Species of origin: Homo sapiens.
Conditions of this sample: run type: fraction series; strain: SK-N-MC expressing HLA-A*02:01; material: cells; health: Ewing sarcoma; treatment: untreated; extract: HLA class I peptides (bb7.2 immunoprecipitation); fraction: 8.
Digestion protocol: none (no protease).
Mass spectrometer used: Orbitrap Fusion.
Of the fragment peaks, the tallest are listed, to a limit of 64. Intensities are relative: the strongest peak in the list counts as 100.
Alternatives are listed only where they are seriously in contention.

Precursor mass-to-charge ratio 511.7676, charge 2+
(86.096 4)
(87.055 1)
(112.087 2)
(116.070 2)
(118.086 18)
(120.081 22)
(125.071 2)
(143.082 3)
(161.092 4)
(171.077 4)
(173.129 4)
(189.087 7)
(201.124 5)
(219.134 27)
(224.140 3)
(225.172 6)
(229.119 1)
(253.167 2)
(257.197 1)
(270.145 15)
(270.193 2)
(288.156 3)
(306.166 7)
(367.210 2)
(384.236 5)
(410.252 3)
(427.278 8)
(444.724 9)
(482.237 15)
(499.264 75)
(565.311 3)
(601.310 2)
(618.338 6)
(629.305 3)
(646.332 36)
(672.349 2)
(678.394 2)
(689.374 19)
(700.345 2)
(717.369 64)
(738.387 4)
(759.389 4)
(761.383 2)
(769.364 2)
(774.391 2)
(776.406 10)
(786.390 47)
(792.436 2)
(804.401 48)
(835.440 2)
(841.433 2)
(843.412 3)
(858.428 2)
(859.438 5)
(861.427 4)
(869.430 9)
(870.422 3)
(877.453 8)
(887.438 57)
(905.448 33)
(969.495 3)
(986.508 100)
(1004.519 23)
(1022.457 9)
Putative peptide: RLNDFASTV (confidence 0.99)
Modified residues: none; Molecular formula: C44H71N13O15; Matched intensity: 68%; Bonds covered: 7 of 8; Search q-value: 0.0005; Source protein: Cytochrome c oxidase subunit 5A, mitochondrial (COX5A, P20674); Residues: 98-106; Taxon: Homo sapiens; Neutral mass: 1021.521 Da; Order not fixed by the main ion series: R1-L2
What each peak is:
- y1, 118.086
- y2, 219.134
- y3, 306.166
- b2, 270.193
- b3, 384.236
- b4, 499.264
- b5, 646.332
- b6, 717.369
- b7, 804.401
- b8, 905.448
- y2-H2O, 201.124
- y3-H2O, 288.156
- b2-NH3, 253.167
- b3-NH3, 367.210
- b4-NH3, 482.237
- b5-NH3, 629.305
- b6-NH3, 700.345
- b7-H2O, 786.390
- b8-H2O, 887.438
- a5, 618.338
- a6, 689.374
- a7, 776.406
- a8, 877.453
- int. ST-CO, 161.092
- int. ST-H2O, 171.077
- int. ST, 189.087
- L/I immonium, 86.096
- N immonium, 87.055
- R-NH3 immonium, 112.087
- F immonium, 120.081